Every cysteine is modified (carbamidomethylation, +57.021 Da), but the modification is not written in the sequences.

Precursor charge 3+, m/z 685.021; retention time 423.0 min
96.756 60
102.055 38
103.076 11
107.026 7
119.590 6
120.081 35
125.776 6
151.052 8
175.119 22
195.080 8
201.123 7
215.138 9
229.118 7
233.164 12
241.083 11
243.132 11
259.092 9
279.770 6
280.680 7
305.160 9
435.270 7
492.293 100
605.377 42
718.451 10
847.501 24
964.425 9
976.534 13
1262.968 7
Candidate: IFGTDTDVDIEELLGLFR - very likely, 90%
PTMs: none | Calculated monoisotopic mass: 2052.0415 Da | Share of listed intensity explained: 75% | Bonds covered: 8 of 17 | Precursor neutral mass: 2052.041 Da | Order taken from the database: I1-D9, L16-F17
Fragment matches:
- imm. E, 102.055
- imm. F, 120.081
- y1, 175.119
- int. DI-CO, 201.123
- int. IE-CO, 215.138
- int. DI, 229.118
- a2, 233.164
- int. EE-H2O, 241.083
- int. IE, 243.132
- int. EE, 259.092
- y2-NH3, 305.160
- y3, 435.270
- y4, 492.293
- y5, 605.377
- y6, 718.451
- y7, 847.501
- b9, 964.425
- y8, 976.534

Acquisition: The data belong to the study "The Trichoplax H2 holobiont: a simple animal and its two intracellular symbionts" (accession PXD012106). Species sampled: Trichoplax sp. H2. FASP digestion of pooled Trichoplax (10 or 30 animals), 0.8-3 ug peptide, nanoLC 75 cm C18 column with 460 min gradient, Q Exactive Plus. Conditions of this sample: material: whole animals. Cleaved with trypsin. Fragmented using HCD.